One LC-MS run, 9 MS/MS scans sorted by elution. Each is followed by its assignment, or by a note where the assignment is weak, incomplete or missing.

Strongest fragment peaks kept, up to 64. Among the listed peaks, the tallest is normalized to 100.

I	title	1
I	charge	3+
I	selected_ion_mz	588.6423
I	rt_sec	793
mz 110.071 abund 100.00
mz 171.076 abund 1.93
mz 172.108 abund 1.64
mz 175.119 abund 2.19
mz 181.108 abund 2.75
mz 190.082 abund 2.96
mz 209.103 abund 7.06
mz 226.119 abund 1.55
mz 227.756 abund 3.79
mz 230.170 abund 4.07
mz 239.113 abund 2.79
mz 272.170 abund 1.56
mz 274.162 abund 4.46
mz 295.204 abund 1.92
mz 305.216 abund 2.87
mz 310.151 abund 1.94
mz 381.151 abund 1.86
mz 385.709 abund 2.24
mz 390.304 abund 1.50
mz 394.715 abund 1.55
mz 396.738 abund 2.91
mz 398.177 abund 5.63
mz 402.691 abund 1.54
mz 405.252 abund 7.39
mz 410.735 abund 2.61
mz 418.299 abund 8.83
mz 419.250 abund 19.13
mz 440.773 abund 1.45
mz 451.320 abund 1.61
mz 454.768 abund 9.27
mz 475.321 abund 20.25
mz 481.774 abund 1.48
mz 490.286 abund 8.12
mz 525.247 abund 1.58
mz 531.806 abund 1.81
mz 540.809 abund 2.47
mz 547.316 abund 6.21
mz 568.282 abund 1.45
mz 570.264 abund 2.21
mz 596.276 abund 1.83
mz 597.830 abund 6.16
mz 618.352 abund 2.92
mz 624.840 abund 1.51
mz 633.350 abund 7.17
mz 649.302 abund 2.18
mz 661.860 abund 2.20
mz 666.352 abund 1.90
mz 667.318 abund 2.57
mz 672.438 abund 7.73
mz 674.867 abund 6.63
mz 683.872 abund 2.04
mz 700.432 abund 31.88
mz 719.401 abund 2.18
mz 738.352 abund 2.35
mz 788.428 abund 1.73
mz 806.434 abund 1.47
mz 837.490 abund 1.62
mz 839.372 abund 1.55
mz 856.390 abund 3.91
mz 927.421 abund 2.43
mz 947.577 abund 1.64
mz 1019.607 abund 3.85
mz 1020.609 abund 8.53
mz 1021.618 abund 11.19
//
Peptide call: [TMTpro]-IGPQHAATNATHAGN
Confidence in the match: high, 99%
Competing matches: none found
Explained intensity: 74%; Cleavages seen: 11 of 14; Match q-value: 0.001; Protein: Ras-related protein Rab-2A (RAB2A, P61019); Residues: 187-201; Taxon: Homo sapiens; Specificity: one end was not made by the enzyme
Marked peaks: imm H 110.071 | HA-CO internal 181.108 | y2 190.082 | HA internal 209.103 | PQ internal 226.119 | TH internal 239.113 | whole tag 305.216 | ATH internal 310.151 | y4-NH3 381.151 | a1 390.304 | y4 398.177 | b5-NH3++ 410.735 | b1 418.299 | b5++ 419.250 | b6++ 454.768 | b2 475.321 | b7-NH3++ 481.774 | b7++ 490.286 | b8-H2O++ 531.806 | b8++ 540.809 | y6 570.264 | b9++ 597.830 | b10-NH3++ 624.840 | b10++ 633.350 | a4 672.438 | b11-H2O++ 674.867 | b11++ 683.872 | b4 700.432 | b5 837.490 | y9-NH3 839.372 | y9 856.390 | y10 927.421

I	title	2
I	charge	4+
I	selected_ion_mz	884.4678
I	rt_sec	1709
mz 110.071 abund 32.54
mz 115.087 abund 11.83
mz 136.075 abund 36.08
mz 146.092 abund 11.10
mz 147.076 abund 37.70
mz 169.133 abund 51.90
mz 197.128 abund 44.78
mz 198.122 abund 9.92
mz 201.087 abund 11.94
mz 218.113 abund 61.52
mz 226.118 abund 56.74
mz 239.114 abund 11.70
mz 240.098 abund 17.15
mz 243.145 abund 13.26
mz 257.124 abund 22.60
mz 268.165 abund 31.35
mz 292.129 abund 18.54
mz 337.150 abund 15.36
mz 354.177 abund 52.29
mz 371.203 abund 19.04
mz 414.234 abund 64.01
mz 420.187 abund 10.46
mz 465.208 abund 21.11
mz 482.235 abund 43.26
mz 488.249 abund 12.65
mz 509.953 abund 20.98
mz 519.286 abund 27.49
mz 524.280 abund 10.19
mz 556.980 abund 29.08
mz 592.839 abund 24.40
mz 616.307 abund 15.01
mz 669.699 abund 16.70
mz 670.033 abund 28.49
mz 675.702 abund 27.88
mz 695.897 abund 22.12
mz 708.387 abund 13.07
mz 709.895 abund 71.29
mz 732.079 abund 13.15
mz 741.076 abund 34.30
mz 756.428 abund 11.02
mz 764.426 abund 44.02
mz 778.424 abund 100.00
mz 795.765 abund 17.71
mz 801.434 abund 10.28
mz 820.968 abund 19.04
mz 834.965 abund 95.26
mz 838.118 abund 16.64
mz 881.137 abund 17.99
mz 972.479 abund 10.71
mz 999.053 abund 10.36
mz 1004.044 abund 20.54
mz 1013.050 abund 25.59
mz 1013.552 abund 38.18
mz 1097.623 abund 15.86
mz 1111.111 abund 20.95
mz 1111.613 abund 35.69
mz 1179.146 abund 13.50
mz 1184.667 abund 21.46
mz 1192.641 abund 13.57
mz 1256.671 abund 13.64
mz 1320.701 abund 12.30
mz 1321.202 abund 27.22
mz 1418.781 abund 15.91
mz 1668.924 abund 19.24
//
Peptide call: [TMTpro]-RPLEQQQPHHIPTSAPVYQQPQQQPVAQ
Confidence in the match: fairly high, 90%
Competing matches: none found
Explained intensity: 76%; Cleavages seen: 12 of 27; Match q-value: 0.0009; Protein: LIM and SH3 domain protein 1 (LASP1, Q14847); Residues: 154-181; Taxon: Homo sapiens; Specificity: one end was not made by the enzyme
Marked peaks: imm H 110.071 | imm Y 136.075 | y1 147.076 | PV-CO internal 169.133 | PV internal 197.128 | QP-CO internal 198.122 | y2-NH3 201.087 | y2 218.113 | QP internal 226.118 | QQ internal 257.124 | APV internal 268.165 | YQ internal 292.129 | QQP internal 354.177 | y4 414.234 | YQQ internal 420.187 | QQQP internal 482.235 | PVYQ internal 488.249 | b10+++ 519.286 | b11+++ 556.980 | b7++ 592.839 | PVYQQ internal 616.307 | b15+++ 675.702 | b9++ 709.895 | b17+++ 741.076 | b10++ 778.424 | b11++ 834.965 | b19+++ 838.118 | b15-H2O++ 1004.044 | b15++ 1013.050 | b15++ 13C 1013.552 | b17++ 1111.111 | b17++ 13C 1111.613 | b7 1184.667 | b18++ 1192.641 | b19++ 1256.671 | b20++ 1320.701 | b20++ 13C 1321.202 | b9 1418.781 | b11 1668.924

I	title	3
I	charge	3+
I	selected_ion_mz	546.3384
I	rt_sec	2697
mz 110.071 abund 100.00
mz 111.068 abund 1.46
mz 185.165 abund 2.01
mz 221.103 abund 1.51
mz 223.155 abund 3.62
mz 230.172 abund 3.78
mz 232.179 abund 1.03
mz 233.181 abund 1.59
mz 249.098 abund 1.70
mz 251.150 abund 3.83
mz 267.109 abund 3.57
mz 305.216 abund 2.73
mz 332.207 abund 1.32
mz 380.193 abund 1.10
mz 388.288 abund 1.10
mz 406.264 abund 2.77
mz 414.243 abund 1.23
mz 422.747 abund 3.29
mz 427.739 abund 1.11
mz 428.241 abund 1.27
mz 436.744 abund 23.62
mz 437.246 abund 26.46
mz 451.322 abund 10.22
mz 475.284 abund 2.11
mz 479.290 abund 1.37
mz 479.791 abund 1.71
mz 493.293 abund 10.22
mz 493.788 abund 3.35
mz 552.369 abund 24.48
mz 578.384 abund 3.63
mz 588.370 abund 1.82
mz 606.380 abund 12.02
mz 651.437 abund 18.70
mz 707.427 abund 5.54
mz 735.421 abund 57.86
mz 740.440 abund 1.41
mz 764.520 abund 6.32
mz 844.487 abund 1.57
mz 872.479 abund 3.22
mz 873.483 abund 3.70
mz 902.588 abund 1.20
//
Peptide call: [TMTpro]-TSLEHLVTK[TMTpro] picked at isotope +1
Confidence in the match: high, 99%
Competing matches: none found
Explained intensity: 92%; Cleavages seen: 8 of 8; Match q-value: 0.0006; Protein: Kinesin-like protein KIF15 (KIF15, Q9NS87); Residues: 1171-1179; Taxon: Homo sapiens
Marked peaks: imm H 110.071 | HL-CO internal 223.155 | EH-H2O internal 249.098 | HL internal 251.150 | EH internal 267.109 | whole tag 305.216 | LEH internal 380.193 | b1 406.264 | b5-H2O++ 427.739 | b5-H2O++ 13C 428.241 | b5++ 436.744 | b5++ 13C 437.246 | y1 451.322 | b2-H2O 475.284 | b2 493.293 | y2 552.369 | a3 578.384 | b3-H2O 588.370 | b3 606.380 | y3 651.437 | a4 707.427 | b4 735.421 | y4 764.520 | a5 844.487 | b5 872.479 | b5 13C 873.483

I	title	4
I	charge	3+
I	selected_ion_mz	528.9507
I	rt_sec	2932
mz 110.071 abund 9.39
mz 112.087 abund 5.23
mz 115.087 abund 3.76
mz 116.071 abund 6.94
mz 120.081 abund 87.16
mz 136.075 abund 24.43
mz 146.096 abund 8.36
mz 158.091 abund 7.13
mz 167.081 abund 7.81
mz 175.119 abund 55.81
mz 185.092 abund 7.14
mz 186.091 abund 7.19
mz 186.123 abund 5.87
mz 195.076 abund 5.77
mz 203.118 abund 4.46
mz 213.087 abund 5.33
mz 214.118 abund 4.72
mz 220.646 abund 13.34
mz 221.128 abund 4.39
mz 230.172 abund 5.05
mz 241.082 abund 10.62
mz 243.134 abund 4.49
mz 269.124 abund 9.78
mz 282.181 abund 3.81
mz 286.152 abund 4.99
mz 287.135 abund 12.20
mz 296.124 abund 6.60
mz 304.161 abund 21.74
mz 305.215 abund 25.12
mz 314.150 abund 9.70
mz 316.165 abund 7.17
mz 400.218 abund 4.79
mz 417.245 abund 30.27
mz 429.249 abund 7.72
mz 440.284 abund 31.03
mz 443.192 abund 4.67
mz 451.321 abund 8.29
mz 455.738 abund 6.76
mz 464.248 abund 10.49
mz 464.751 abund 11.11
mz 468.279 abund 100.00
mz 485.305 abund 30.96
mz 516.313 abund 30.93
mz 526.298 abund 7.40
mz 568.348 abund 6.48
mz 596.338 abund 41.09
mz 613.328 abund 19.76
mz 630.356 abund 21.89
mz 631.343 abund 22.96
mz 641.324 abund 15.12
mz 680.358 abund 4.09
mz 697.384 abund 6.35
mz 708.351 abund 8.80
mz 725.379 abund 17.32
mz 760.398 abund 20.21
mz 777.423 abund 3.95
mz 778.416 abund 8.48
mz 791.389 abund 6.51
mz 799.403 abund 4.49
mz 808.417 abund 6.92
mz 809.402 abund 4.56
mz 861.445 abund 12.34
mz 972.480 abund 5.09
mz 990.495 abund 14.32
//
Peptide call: [TMTpro]-YQET[Dehydrated]FNVIER
Confidence in the match: fairly high, 90%
Competing matches: none found
Explained intensity: 68%; Cleavages seen: 9 of 9; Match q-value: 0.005; Protein: Delta(3,5)-Delta(2,4)-dienoyl-CoA isomerase, mitochondrial (ECH1, Q13011); Residues: 149-158; Taxon: Homo sapiens
Marked peaks: imm R-NH3 112.087 | imm F 120.081 | imm Y 136.075 | y1-NH3 158.091 | y1 175.119 | ET[Dehydrated]-CO internal 185.092 | NV-CO internal 186.123 | ET[Dehydrated]-H2O internal 195.076 | ET[Dehydrated] internal 213.087 | NV internal 214.118 | IE internal 243.134 | y2-H2O 286.152 | y2-NH3 287.135 | y2 304.161 | whole tag 305.215 | y3-NH3 400.218 | y3 417.245 | a1 440.284 | b1 468.279 | y4 516.313 | b2 596.338 | y5-NH3 613.328 | y5 630.356 | a3 697.384 | b3-NH3 708.351 | b3 725.379 | y6-NH3 760.398 | y6 777.423 | b4-NH3 791.389 | b4 808.417 | y8-NH3 972.480

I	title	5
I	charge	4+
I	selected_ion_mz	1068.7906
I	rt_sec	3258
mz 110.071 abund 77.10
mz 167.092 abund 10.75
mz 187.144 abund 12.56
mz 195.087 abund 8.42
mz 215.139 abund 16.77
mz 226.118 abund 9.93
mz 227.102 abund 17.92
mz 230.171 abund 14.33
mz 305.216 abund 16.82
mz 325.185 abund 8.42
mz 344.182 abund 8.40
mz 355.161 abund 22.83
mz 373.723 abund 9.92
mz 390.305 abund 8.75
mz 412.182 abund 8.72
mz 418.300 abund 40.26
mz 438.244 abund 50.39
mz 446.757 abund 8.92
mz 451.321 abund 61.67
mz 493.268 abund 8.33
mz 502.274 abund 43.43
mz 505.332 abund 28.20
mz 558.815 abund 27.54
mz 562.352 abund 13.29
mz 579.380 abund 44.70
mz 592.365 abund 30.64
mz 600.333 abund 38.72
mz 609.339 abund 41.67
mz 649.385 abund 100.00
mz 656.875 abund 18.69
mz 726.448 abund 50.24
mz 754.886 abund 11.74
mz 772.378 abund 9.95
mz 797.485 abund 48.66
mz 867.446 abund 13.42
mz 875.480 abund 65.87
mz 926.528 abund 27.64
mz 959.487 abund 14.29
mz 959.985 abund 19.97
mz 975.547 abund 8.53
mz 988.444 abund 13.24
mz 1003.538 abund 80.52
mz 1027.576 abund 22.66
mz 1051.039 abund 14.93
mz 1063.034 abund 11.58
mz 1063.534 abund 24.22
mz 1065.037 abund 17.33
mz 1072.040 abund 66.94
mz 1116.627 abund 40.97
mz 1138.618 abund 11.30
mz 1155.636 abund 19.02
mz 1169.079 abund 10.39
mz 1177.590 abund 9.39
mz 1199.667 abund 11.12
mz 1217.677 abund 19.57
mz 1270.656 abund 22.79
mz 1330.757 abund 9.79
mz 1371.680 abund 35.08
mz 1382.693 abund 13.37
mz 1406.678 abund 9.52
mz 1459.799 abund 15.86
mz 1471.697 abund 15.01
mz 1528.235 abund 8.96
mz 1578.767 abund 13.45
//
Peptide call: [TMTpro]-LSSGPEQITLEASSTEGHPGAPSPQHTDQTEAFQK[TMTpro] picked at isotope +1
Confidence in the match: high, 99%
Competing matches: none found
Explained intensity: 75%; Cleavages seen: 23 of 34; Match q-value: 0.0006; Protein: Pyridoxal-dependent decarboxylase domain-containing protein 1 (PDXDC1, Q6P996); Residues: 735-769; Taxon: Homo sapiens
Marked peaks: imm H 110.071 | GH-CO internal 167.092 | IT-CO internal 187.144 | GH internal 195.087 | IT internal 215.139 | PQ internal 226.118 | PE internal 227.102 | whole tag 305.216 | TLE internal 344.182 | PEQ internal 355.161 | a1 390.305 | GPEQ internal 412.182 | b1 418.300 | y1 451.321 | b2 505.332 | y2-NH3 562.352 | y2 579.380 | b3 592.365 | b4 649.385 | y3 726.448 | y10++ 754.886 | y4 797.485 | y12++ 867.446 | b6 875.480 | y5 926.528 | y14++ 959.487 | y14++ 13C 959.985 | a7 975.547 | b7 1003.538 | y6 1027.576 | y17-H2O++ 1063.034 | y17-NH3++ 1063.534 | b18++ 1065.037 | y17++ 1072.040 | b8 1116.627 | y7-NH3 1138.618 | y7 1155.636 | y19++ 1169.079 | b21++ 1177.590 | b9-H2O 1199.667 | b9 1217.677 | y8 1270.656 | b10 1330.757 | y24++ 1406.678 | b11 1459.799

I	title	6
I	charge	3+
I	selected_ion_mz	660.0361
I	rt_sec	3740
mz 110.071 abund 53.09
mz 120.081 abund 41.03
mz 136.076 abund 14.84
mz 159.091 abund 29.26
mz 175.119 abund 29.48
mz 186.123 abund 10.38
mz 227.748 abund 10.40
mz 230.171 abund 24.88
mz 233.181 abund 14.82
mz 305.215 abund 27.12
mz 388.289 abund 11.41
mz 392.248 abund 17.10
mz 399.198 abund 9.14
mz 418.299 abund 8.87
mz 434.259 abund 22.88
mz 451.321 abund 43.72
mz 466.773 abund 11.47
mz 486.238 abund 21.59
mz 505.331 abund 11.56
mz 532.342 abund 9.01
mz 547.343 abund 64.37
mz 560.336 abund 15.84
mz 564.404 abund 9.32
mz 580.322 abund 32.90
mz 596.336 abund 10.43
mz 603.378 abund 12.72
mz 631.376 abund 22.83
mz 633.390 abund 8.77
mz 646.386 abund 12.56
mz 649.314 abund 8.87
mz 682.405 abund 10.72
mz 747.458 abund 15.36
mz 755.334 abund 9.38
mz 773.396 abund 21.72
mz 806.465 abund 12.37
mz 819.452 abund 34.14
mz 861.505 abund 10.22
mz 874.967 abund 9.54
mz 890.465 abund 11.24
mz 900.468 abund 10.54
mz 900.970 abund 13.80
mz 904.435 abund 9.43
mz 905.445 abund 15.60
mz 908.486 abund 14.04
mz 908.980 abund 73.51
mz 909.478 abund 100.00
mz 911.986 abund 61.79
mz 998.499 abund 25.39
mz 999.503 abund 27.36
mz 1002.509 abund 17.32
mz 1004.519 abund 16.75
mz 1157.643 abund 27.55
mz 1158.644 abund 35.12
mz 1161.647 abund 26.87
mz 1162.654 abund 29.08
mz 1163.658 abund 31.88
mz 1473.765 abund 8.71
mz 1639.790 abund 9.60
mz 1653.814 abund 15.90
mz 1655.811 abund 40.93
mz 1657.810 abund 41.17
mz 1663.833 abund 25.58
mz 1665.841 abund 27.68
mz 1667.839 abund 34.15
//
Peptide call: unidentified

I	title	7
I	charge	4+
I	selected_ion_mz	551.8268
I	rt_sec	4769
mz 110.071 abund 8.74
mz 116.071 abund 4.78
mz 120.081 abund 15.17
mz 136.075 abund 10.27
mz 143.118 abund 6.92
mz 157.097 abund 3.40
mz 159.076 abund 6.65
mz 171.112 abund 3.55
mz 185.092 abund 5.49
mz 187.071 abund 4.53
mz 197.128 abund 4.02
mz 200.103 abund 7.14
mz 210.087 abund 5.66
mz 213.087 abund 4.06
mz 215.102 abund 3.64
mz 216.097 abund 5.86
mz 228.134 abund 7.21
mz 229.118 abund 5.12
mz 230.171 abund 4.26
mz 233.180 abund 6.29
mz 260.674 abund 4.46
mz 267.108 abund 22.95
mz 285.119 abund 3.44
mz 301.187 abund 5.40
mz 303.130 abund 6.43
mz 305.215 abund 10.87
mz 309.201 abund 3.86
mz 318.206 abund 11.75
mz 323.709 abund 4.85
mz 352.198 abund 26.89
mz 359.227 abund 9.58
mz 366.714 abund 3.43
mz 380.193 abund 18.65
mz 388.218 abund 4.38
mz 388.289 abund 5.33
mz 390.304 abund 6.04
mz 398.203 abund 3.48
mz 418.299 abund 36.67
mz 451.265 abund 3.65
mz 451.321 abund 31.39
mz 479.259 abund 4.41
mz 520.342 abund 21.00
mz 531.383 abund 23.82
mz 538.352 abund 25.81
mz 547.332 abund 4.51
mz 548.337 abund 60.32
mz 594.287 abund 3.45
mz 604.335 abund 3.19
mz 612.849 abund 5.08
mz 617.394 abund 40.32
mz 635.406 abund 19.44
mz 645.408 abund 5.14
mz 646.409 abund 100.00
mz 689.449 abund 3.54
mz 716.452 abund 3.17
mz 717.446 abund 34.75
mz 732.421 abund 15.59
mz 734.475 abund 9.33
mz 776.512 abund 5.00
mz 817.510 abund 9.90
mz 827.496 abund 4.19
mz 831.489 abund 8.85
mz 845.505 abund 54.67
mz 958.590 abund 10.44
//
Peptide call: not identified

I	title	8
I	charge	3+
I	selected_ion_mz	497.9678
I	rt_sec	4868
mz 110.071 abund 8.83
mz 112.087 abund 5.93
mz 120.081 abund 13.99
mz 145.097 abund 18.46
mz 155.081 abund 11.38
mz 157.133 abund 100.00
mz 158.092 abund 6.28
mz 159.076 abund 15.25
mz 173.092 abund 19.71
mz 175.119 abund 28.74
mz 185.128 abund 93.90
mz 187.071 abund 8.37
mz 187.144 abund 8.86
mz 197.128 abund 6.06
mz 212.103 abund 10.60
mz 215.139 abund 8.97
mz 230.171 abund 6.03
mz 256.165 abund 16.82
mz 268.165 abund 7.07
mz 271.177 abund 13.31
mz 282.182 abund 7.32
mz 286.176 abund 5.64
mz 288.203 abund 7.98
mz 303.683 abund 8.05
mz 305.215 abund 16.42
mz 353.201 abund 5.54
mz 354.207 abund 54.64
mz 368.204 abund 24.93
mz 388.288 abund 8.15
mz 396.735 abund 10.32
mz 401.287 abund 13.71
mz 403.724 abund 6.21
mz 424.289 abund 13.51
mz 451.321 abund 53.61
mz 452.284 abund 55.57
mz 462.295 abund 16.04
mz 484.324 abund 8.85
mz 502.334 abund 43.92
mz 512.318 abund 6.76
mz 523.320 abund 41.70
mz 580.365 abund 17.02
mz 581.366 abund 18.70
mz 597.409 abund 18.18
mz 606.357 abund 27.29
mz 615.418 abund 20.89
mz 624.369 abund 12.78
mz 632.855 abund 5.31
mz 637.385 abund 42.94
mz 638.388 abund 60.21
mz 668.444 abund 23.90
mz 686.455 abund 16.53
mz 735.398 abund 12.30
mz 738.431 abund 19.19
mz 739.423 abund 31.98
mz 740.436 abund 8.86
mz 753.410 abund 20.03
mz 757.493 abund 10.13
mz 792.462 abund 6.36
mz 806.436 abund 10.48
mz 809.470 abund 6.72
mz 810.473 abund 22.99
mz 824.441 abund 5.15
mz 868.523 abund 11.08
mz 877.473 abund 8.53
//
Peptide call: [TMTpro]-FAT[Dehydrated]EAAITILR
Confidence in the match: low, 50%
Competing matches: [TMTpro]-FATE[Dehydrated]AAITILR (low, 40%)
Protein: T-complex protein 1 subunit alpha (TCP1, P17987); Residues: 516-526; Taxon: Homo sapiens
Marked peaks for the first candidate: imm R-NH3 112.087 | imm F 120.081 | y1-NH3 158.092 | y1 175.119 | AAI internal 256.165 | AIT-H2O internal 268.165 | y2-NH3 271.177 | AIT internal 286.176 | y2 288.203 | whole tag 305.215 | y3 401.287 | a1 424.289 | b1 452.284 | y4-H2O 484.324 | y4 502.334 | b2 523.320 | y5-H2O 597.409 | b3 606.357 | y5 615.418 | y6-H2O 668.444 | y6 686.455 | b4 735.398 | y7 757.493 | b5 806.436 | y8-H2O 868.523 | b6 877.473

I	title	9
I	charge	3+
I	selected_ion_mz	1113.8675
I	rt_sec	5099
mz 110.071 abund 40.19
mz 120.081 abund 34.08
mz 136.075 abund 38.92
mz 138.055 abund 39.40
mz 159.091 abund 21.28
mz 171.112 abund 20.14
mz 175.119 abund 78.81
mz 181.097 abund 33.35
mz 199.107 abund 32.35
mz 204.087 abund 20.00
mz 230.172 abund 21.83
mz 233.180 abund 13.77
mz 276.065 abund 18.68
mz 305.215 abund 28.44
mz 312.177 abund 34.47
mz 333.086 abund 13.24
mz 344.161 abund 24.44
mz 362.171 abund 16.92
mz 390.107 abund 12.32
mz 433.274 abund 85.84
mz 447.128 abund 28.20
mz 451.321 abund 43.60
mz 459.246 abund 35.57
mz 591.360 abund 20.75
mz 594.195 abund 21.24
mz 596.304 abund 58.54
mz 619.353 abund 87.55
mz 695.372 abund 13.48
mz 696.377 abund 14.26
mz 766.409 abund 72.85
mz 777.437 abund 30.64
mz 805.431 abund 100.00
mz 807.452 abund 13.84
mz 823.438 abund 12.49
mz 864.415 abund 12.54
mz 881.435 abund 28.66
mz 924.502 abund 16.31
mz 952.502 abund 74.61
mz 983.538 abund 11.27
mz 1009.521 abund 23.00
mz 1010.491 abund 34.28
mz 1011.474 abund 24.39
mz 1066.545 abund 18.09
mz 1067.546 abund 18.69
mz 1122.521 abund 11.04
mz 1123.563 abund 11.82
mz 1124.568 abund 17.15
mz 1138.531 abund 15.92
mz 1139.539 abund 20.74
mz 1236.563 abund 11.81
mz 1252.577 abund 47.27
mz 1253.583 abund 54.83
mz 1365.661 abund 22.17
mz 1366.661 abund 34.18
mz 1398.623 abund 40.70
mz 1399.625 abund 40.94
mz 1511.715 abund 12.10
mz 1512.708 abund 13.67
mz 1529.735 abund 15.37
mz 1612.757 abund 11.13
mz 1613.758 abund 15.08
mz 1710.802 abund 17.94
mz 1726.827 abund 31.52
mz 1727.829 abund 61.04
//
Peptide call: [TMTpro]-QWWFGGGC[Carbamidomethyl]DLTPTYLNQEDAVHFHR picked at isotope +1
Confidence in the match: fairly high, 85%
Competing matches: none found
Explained intensity: 83%; Cleavages seen: 20 of 24; Protein: Oxygen-dependent coproporphyrinogen-III oxidase, mitochondrial (CPOX, P36551); Residues: 274-298; Taxon: Homo sapiens
Marked peaks: imm H 110.071 | imm F 120.081 | imm Y 136.075 | imm W 159.091 | AV internal 171.112 | y1 175.119 | TP-H2O internal 181.097 | TP internal 199.107 | C[Carbamidomethyl]D internal 276.065 | whole tag 305.215 | y2 312.177 | GC[Carbamidomethyl]D internal 333.086 | PTY-H2O internal 344.161 | PTY internal 362.171 | GGC[Carbamidomethyl]D internal 390.107 | b1 433.274 | y3 459.246 | a2 591.360 | y4 596.304 | b2 619.353 | y5 695.372 | y5 13C 696.377 | y6 766.409 | a3 777.437 | b3 805.431 | y7-NH3 864.415 | y7 881.435 | a4 924.502 | b4 952.502 | b5 1009.521 | b6 1066.545 | b6 13C 1067.546 | b7 1123.563 | b7 13C 1124.568 | y9 1138.531 | y9 13C 1139.539 | y10 1252.577 | y10 13C 1253.583 | y11 1365.661 | y11 13C 1366.661 | b9 1398.623 | b9 13C 1399.625 | b10 1511.715 | b10 13C 1512.708 | b11 1612.757 | b11 13C 1613.758 | y14 1726.827 | y14 13C 1727.829

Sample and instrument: The sample was prepared from Homo sapiens. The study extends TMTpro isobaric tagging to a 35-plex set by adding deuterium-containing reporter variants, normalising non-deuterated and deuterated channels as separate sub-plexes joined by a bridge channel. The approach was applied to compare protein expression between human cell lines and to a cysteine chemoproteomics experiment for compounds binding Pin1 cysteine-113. Cleavage enzyme: trypsin. Acquired with HCD fragmentation.